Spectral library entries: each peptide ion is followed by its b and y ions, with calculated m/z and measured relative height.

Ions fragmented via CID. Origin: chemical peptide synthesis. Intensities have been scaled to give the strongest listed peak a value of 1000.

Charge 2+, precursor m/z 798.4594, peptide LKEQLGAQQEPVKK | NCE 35
Masse 242.186 Int. 30 (b2), Masse 275.208 Int. 60 (y2), Masse 371.229 Int. 110 (b3)
Masse 374.276 Int. 10 (y3), Masse 464.267 Int. 40 (y8^2+), Masse 471.329 Int. 440 (y4)
Masse 498.777 Int. 10 (b9^2+), Masse 499.287 Int. 90 (b4), Masse 549.319 Int. 40 (y10^2+)
Masse 600.372 Int. 70 (y5), Masse 611.825 Int. 40 (b11^2+), Masse 612.372 Int. 180 (b5)
Masse 613.349 Int. 90 (y11^2+), Masse 661.359 Int. 40 (b12^2+), Masse 669.393 Int. 360 (b6)
Masse 677.870 Int. 400 (y12^2+), Masse 725.407 Int. 230 (b13^2+), Masse 728.430 Int. 90 (y6)
Masse 740.430 Int. 140 (b7), Masse 741.917 Int. 240 (y13^2+), Masse 856.489 Int. 160 (y7)
Masse 868.489 Int. 90 (b8), Masse 927.526 Int. 140 (y8), Masse 984.547 Int. 1000 (y9)
Masse 996.547 Int. 110 (b9), Masse 1097.631 Int. 410 (y10), Masse 1125.590 Int. 630 (b10)
Masse 1222.643 Int. 20 (b11), Masse 1225.690 Int. 180 (y11), Masse 1321.711 Int. 320 (b12)
Masse 1354.733 Int. 210 (y12), Masse 1449.806 Int. 80 (b13)

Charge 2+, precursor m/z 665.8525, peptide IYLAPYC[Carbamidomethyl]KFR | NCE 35
Masse 277.155 Int. 300 (b2), Masse 322.187 Int. 20 (y2), Masse 390.239 Int. 230 (b3)
Masse 435.718 Int. 180 (y6^2+), Masse 450.282 Int. 10 (y3), Masse 461.276 Int. 70 (b4)
Masse 471.237 Int. 190 (y7^2+), Masse 527.779 Int. 240 (y8^2+), Masse 609.310 Int. 190 (y9^2+)
Masse 610.313 Int. 70 (y4), Masse 773.376 Int. 30 (y5), Masse 870.429 Int. 1000 (y6)
Masse 941.466 Int. 330 (y7), Masse 1054.550 Int. 200 (y8), Masse 1156.586 Int. 20 (b9)

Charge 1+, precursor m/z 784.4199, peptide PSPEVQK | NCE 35
Masse 275.171 Int. 50 (y2), Masse 374.240 Int. 120 (y3), Masse 411.187 Int. 110 (b4)
Masse 510.256 Int. 250 (b5), Masse 600.335 Int. 1000 (y5), Masse 638.314 Int. 310 (b6)
Masse 687.367 Int. 70 (y6)

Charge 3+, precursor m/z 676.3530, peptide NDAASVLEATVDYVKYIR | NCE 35
Masse 230.077 Int. 80 (b2), Masse 301.114 Int. 130 (b3), Masse 372.151 Int. 70 (b4)
Masse 421.250 Int. 20 (y6^2+), Masse 451.266 Int. 20 (y3), Masse 459.183 Int. 20 (b5)
Masse 478.764 Int. 20 (y7^2+), Masse 528.298 Int. 30 (y8^2+), Masse 558.252 Int. 40 (b6)
Masse 578.822 Int. 30 (y9^2+), Masse 579.361 Int. 40 (y4), Masse 614.340 Int. 70 (y10^2+)
Masse 735.404 Int. 320 (y12^2+), Masse 784.938 Int. 270 (y13^2+), Masse 800.378 Int. 10 (b8)
Masse 828.454 Int. 890 (y14^2+), Masse 841.493 Int. 30 (y6), Masse 863.972 Int. 820 (y15^2+)
Masse 870.428 Int. 20 (b16^2+), Masse 871.416 Int. 20 (b9), Masse 899.491 Int. 1000 (y16^2+)
Masse 926.970 Int. 20 (b17^2+), Masse 956.520 Int. 70 (y7)

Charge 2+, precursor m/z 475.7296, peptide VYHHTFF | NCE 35
Masse 166.086 Int. 270 (y1), Masse 263.139 Int. 170 (b2), Masse 269.132 Int. 10 (b4^2+)
Masse 276.134 Int. 10 (y4^2+), Masse 313.155 Int. 180 (y2), Masse 319.656 Int. 40 (b5^2+)
Masse 344.664 Int. 80 (y5^2+), Masse 393.190 Int. 1000 (b6^2+), Masse 400.198 Int. 70 (b3)
Masse 414.202 Int. 40 (y3), Masse 426.195 Int. 180 (y6^2+), Masse 537.257 Int. 100 (b4)
Masse 551.261 Int. 70 (y4), Masse 638.305 Int. 230 (b5), Masse 688.320 Int. 390 (y5)
Masse 785.373 Int. 370 (b6), Masse 851.383 Int. 50 (y6)

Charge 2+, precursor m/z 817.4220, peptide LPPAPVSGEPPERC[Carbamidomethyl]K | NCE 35
Masse 308.197 Int. 20 (b3), Masse 379.234 Int. 90 (b4), Masse 463.245 Int. 40 (y3)
Masse 575.355 Int. 50 (b6), Masse 592.287 Int. 10 (y4), Masse 628.309 Int. 140 (y11^2+)
Masse 662.387 Int. 30 (b7), Masse 663.827 Int. 20 (y12^2+), Masse 664.354 Int. 20 (b13^2+)
Masse 689.340 Int. 60 (y5), Masse 712.354 Int. 200 (y13^2+), Masse 719.409 Int. 20 (b8)
Masse 744.369 Int. 60 (b14^2+), Masse 760.880 Int. 1000 (y14^2+), Masse 786.393 Int. 600 (y6)
Masse 848.451 Int. 250 (b9), Masse 915.435 Int. 20 (y7), Masse 945.504 Int. 20 (b10)
Masse 972.457 Int. 60 (y8), Masse 1042.557 Int. 20 (b11), Masse 1059.489 Int. 100 (y9)
Masse 1158.557 Int. 20 (y10), Masse 1171.599 Int. 30 (b12), Masse 1255.610 Int. 310 (y11)
Masse 1326.647 Int. 60 (y12), Masse 1327.700 Int. 50 (b13), Masse 1423.700 Int. 300 (y13)

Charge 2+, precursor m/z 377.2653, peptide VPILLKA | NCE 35
Masse 197.128 Int. 80 (b2), Masse 218.150 Int. 20 (y2), Masse 279.205 Int. 40 (y5^2+)
Masse 310.213 Int. 30 (b3), Masse 327.731 Int. 1000 (y6^2+), Masse 331.234 Int. 50 (y3)
Masse 332.741 Int. 40 (b6^2+), Masse 423.297 Int. 20 (b4), Masse 444.318 Int. 90 (y4)
Masse 536.381 Int. 50 (b5), Masse 557.402 Int. 220 (y5), Masse 654.455 Int. 130 (y6)
Masse 664.476 Int. 20 (b6)

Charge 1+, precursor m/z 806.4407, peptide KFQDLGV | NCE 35
Masse 276.171 Int. 110 (b2), Masse 403.219 Int. 20 (y4), Masse 404.229 Int. 180 (b3)
Masse 519.256 Int. 520 (b4), Masse 531.277 Int. 90 (y5), Masse 632.340 Int. 1000 (b5)
Masse 678.346 Int. 120 (y6), Masse 689.362 Int. 340 (b6)

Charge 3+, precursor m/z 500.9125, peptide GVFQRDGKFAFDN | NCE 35
Masse 157.097 Int. 71 (b2), Masse 248.088 Int. 48 (y2), Masse 294.666 Int. 24 (b5^2+)
Masse 304.166 Int. 24 (b3), Masse 395.156 Int. 36 (y3), Masse 432.224 Int. 24 (b4)
Masse 444.738 Int. 36 (b8^2+), Masse 457.206 Int. 71 (y8^2+), Masse 518.272 Int. 24 (b9^2+)
Masse 535.257 Int. 36 (y9^2+), Masse 553.791 Int. 143 (b10^2+), Masse 599.286 Int. 48 (y10^2+)
Masse 613.262 Int. 12 (y5), Masse 627.325 Int. 262 (b11^2+), Masse 672.820 Int. 631 (y11^2+)
Masse 684.838 Int. 1000 (b12^2+)